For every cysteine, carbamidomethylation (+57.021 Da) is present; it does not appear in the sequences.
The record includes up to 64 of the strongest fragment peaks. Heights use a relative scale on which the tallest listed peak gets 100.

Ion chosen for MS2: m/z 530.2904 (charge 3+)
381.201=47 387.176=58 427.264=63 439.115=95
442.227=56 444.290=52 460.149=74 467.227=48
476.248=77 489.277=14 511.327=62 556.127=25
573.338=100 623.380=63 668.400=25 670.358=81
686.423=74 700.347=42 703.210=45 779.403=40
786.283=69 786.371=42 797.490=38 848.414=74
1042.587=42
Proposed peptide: AYLAGAAADVLEIGVR (high, 90%)
Modifications: none | Monoisotopic mass: 1587.8621 Da | Explained intensity: 34% | Backbone bonds with an ion: 5 of 15
Fragment assignments:
381.201=47 [?] 387.176=58 [?] 427.264=63 [y(4)-NH3] 439.115=95 [?]
442.227=56 [?] 444.290=52 [y(4)] 460.149=74 [?] 467.227=48 [?]
476.248=77 [b(5)] 489.277=14 [?] 511.327=62 [?] 556.127=25 [?]
573.338=100 [y(5)] 623.380=63 [?] 668.400=25 [y(6)-H2O] 670.358=81 [?]
686.423=74 [y(6)] 700.347=42 [?] 703.210=45 [?] 779.403=40 [?]
786.283=69 [?] 786.371=42 [b(9)-H2O] 797.490=38 [?] 848.414=74 [?]
1042.587=42 [y(10)]

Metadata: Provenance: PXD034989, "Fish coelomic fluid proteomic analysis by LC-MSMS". Digested with trypsin. Measured on timsTOF Pro.